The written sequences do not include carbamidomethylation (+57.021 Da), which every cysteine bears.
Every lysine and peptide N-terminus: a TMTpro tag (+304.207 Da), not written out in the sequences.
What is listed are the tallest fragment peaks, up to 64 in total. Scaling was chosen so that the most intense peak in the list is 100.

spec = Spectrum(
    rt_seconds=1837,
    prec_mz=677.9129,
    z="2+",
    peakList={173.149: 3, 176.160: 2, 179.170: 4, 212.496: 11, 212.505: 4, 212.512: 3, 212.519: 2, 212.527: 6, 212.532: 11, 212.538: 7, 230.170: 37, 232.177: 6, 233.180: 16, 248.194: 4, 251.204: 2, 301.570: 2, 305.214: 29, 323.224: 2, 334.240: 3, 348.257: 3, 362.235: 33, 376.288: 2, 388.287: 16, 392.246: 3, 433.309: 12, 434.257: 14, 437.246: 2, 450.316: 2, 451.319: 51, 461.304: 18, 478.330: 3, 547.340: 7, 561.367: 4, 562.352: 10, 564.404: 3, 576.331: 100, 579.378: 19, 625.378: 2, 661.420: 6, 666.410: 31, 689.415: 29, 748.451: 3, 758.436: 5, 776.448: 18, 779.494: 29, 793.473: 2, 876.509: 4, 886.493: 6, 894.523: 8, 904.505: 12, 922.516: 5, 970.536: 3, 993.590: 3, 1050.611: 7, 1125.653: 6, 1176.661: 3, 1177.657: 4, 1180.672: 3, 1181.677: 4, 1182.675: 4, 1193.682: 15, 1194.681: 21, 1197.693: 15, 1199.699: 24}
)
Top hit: GVDLSQK
Conf.: 99%
Other contenders: nothing close
Matched intensity: 59%; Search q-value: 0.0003; From protein: Ras-related protein Rab-24 (Rab24, A6KAU5); Residues: 186-192; Measured neutral mass: 1353.811 Da
Fragment ions:
305.214 intact tag
334.240 a1
362.235 b1
433.309 a2
451.319 y1
461.304 b2
561.367 y2-18
562.352 y2-17
576.331 b3
579.378 y2
661.420 a4
666.410 y3
689.415 b4
748.451 a5
758.436 b5-18
776.448 b5
779.494 y4
876.509 y5-18
886.493 b6-18
894.523 y5
904.505 b6
993.590 y6

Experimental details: The sample derives from Rattus norvegicus. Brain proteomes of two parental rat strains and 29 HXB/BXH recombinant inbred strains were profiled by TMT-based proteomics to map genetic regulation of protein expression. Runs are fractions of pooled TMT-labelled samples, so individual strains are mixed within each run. The sample: material: whole brain. The peptides result from digestion with trypsin. Fragment spectra were generated by HCD and measured on Orbitrap Fusion.